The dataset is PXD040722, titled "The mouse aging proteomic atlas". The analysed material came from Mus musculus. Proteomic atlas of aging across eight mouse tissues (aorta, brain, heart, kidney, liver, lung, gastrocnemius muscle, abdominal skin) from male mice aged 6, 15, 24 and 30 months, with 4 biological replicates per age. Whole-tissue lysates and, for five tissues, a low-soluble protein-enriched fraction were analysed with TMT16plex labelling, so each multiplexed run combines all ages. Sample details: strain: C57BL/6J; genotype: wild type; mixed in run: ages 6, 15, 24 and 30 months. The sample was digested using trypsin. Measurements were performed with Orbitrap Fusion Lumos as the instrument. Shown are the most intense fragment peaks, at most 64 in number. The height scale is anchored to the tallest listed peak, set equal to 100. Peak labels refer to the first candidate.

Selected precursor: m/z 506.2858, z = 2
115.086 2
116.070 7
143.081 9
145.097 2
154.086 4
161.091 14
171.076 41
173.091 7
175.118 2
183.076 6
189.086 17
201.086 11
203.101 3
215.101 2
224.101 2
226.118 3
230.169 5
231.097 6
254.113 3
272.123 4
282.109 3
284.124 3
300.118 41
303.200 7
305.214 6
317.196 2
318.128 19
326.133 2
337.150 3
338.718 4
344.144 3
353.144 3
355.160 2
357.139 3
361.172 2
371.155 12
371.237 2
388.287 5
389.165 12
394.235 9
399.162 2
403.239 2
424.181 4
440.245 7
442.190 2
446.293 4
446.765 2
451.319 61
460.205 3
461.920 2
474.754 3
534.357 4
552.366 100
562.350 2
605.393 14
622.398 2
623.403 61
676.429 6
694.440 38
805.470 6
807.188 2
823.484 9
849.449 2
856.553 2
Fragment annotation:
- y1+ +K(tmtpro), 451.319
- y2+ +T, 552.366
- y3+ +A, 623.403
- y4+ +A, 694.440
- y5+ +E, 823.484
- b2+ +ST, 189.086
- b3+ +E, 318.128
- b4+ +A, 389.165
- b5+ +A, 460.205
- y2-H2O+, 534.357
- y3-H2O+, 605.393
- y4-H2O+, 676.429
- y4-H2O++, 338.718
- y5-H2O+, 805.470
- y5-H2O++, 403.239
- b2-H2O+, 171.076
- b3-H2O+, 300.118
- b4-H2O+, 371.155
- b5-H2O+, 442.190
- a2+, 161.091
- a4+, 361.172
- internal AA-CO, 115.086
- internal AA, 143.081
- internal AT-CO, 145.097
- internal AT, 173.091
- internal EA-H2O, 183.076
- internal EA, 201.086
- internal TE-CO, 203.101
- internal TE, 231.097
- internal EAA-H2O, 254.113
- internal EAA, 272.123
- cleaved tag, 305.214
Peptide: STEAATK(tmtpro)
Confidence: secure
Share of listed intensity explained: 83%
Bond coverage: 5 of 6
Residues the ladder does not order: S1-T2